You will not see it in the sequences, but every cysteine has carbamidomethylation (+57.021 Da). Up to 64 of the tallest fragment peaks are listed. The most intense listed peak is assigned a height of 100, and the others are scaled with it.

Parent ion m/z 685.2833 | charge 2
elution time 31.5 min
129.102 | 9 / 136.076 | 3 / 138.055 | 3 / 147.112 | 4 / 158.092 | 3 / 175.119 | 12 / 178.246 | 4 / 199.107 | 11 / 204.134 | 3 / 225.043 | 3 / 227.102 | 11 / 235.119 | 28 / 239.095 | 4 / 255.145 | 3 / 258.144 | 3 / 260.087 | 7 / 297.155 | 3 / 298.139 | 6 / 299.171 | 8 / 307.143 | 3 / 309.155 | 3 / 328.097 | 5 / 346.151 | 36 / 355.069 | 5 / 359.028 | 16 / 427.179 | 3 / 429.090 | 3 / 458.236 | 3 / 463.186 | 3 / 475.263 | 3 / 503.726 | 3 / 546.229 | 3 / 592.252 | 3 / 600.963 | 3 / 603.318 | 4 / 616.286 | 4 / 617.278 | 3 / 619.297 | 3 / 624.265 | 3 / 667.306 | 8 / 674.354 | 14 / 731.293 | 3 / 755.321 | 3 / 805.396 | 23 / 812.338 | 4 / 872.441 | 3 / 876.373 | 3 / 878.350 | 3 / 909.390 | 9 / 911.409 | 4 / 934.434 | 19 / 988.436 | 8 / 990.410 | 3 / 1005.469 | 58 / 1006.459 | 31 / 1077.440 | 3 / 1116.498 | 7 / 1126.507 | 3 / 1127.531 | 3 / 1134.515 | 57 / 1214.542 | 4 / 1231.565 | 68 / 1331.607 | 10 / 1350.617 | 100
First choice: ESM(ox)PPGYSNDEK
Confidence in the match: fairly confident
Calculated mass: 1368.5504 Da | Error: +1.2 ppm | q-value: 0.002
Peak identities: 129.102: y(1)-H2O | 136.076: immonium Y | 147.112: y(1) | 258.144: y(2)-H2O | 503.726: y(9)++ | 592.252: y(5) | 755.321: y(6) | 812.338: y(7) | 909.390: y(8) | 988.436: y(9)-H2O

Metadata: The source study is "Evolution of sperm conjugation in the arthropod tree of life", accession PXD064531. Sample details: organism: Cuerna striata; material: spermatostyles (pooled from several males); extract: SDS-PAGE gel slice, in-gel tryptic digest; fraction: gel slice 3. enzyme=trypsin. The mass spectrometer used for acquisition was Orbitrap Fusion Lumos.